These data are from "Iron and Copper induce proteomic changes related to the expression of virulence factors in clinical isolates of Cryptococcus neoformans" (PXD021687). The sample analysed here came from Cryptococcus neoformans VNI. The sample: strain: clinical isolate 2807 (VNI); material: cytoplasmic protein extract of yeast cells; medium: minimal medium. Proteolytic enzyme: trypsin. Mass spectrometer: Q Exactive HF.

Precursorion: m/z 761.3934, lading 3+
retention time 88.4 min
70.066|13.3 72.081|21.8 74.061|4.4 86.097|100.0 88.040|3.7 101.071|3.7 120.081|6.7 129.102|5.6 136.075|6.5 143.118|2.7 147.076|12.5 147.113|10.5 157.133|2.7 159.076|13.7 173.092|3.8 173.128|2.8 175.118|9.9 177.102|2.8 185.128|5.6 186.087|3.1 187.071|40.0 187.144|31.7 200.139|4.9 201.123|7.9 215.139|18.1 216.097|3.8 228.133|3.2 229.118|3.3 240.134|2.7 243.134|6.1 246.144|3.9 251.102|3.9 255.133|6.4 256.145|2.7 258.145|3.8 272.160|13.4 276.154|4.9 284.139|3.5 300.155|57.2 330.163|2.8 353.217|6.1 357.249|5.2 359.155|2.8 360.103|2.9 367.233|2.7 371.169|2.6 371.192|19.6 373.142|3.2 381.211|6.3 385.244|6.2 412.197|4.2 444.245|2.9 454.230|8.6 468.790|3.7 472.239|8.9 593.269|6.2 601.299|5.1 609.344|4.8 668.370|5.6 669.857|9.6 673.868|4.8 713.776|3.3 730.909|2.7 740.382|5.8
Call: DALATFGM[Oxidation]LEGSHPNIAPLRR - good
Mods: oxidation on M8; Elemental formula: C99H160N30O30S; Calculated mass: 2281.1637 Da; Bonds covered: 8 of 20
Peak annotations:
ion	m/z
P immonium	70.07
T immonium	74.06
L/I immonium	86.10
a1	88.04
F immonium	120.08
int AL-CO	157.13
a2	159.08
int AT	173.09
y1	175.12
int AL	185.13
b2	187.07
int NI-CO	200.14
int LE-CO	215.14
int NI	228.13
int LE	243.13
a3	272.16
b3	300.16
b4	371.19
a5	444.25
b5-H2O	454.23
y8++	468.79
b5	472.24
b6-H2O	601.30
y11++	609.34
y12++	673.87